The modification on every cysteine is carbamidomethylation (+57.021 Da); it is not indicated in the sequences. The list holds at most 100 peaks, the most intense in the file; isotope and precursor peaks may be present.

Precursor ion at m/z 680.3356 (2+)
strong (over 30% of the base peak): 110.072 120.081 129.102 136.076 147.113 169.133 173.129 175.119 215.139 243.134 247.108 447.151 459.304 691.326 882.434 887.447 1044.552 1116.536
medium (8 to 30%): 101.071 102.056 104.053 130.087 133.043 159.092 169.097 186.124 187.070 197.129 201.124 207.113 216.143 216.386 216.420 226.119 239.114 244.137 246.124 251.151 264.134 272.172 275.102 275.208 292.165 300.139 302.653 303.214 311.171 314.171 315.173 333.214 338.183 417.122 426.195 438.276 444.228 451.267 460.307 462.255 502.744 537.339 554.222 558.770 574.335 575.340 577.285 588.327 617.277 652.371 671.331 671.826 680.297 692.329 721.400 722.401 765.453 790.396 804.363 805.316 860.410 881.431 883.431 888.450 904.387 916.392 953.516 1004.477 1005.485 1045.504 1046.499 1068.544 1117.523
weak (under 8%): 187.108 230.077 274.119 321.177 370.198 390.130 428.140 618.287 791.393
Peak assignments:
m/z 147.113: y(1)
m/z 275.208: y(2)
m/z 438.276: y(3)
m/z 537.339: y(4)
m/z 652.371: y(5)
m/z 765.453: y(6)
m/z 953.516: y(8)
m/z 1068.544: y(9)
m/z 129.102: y(1)-H2O
m/z 130.087: y(1)-NH3
m/z 274.119: b(2)-H2O
m/z 275.102: b(2)-NH3
m/z 390.130: b(3)-NH3
m/z 447.151: b(4)-NH3
m/z 805.316: b(7)-H2O
m/z 904.387: b(8)-H2O
m/z 101.071: a(1)
m/z 264.134: a(2)
m/z 671.331: parent-H2O^2
m/z 104.053: immonium M
m/z 136.076: immonium Y
Putative peptide: QYDGMIDVYKK
Match confidence: confident, 99%
Share of listed intensity explained: 24% | Backbone bonds with an ion: 8 of 10 | From protein: ADP/ATP translocase (A0A068Y8Z3) | Taxon: Echinococcus multilocularis | Observed mass: 1358.657 Da
Likely interfering peptide: TVHIHTEGEFPVNDESVK, 3+, precursor 680.00. Ions: b(2) 201.124, y(3) 333.214, b(3) 338.183, b(4) 451.267, y(4) 462.255, y(5) 577.285, b(5) 588.327, y(6) 691.326, y(7) 790.396, y(8) 887.447, b(9) 1004.477

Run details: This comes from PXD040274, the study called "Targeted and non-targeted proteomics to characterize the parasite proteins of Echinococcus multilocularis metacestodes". This one is from Echinococcus multilocularis. Conditions of this sample: material: metacestode vesicle tissue; method: nanoLC C18, Q Exactive, data-dependent label-free. Digested with trypsin. MS/MS fragmentation: HCD.